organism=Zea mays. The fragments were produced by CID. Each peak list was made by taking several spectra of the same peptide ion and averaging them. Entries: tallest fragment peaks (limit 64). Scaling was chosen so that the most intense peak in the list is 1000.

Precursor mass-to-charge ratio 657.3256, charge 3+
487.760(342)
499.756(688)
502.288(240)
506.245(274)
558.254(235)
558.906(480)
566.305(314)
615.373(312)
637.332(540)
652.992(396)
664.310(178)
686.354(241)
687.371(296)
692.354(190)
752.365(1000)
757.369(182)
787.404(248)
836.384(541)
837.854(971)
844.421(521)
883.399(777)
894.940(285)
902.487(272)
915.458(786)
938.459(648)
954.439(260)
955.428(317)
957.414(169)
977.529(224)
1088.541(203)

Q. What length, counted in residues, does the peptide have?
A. Its length is 19 residues.

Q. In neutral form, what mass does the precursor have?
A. It is 1968.955 Da, since (m/z − 1.00728) × 3 gives that value.

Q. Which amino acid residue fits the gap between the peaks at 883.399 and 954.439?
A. Observed 71.040, residue mass 71.037, matched to alanine (A).

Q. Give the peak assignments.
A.
566.305	y4
637.332	y5 +A
752.365	y6 +D
883.399	y7 +M
954.439	y8 +A
686.354	b7
787.404	b8 +T
844.421	b9 +G
915.458	b10 +A
499.756	b11-H2O++

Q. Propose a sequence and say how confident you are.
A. KGANMAITGATAMDAPFFR, 99%